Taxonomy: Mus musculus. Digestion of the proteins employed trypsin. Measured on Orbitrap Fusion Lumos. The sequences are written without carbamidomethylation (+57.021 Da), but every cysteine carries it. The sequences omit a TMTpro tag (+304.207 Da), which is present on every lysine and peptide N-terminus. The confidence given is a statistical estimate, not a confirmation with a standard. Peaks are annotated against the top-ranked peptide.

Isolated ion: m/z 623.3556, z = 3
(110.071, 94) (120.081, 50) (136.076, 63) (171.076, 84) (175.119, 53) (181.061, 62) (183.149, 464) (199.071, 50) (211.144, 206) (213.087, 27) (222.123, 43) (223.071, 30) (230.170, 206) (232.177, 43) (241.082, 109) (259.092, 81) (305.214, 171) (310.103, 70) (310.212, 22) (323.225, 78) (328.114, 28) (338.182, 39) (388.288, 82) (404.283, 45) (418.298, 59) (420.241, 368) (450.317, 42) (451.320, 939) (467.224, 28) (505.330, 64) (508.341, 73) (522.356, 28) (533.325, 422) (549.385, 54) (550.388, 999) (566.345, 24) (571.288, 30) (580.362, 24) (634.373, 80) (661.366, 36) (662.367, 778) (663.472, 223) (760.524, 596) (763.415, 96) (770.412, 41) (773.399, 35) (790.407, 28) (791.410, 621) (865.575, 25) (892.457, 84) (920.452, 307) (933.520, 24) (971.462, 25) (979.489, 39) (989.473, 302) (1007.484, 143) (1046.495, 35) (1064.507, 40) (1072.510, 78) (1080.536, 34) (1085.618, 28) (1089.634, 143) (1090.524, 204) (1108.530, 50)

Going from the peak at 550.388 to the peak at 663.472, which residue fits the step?
The gap is 113.084, which matches leucine or isoleucine (L/I), residue mass 113.084.

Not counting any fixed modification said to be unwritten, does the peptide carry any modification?
No, none to report.

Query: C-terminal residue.
K (lysine).

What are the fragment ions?
y1 +K at 451.32 | y2 +V at 550.39 | y3 +I at 663.47 | y4 +P at 760.52 | b1 +D at 420.24 | b2 +L at 533.33 | b3 +E at 662.37 | b4 +E at 791.41 | b5 +E at 920.45 | b6 +S at 1007.48 | b7 +T at 1108.53 | b4-18 at 773.40 | b6-18 at 989.47 | b7-18 at 1090.52 | a2 at 505.33 | a3 at 634.37 | a4 at 763.42 | a5 at 892.46 | a6 at 979.49 | a7 at 1080.54 | internal PI-28 at 183.15 | internal PI at 211.14 | internal EE-18 at 241.08 | internal EE at 259.09 | internal PIV at 310.21 | tag ion at 305.21

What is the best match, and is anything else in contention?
{"DLEEESTPIVK": "99%"}

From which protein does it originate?
Endoplasmic reticulum transmembrane helix translocase (Atp13a1, Q9EPE9), residues 936 to 946 (shared; other genes: 1).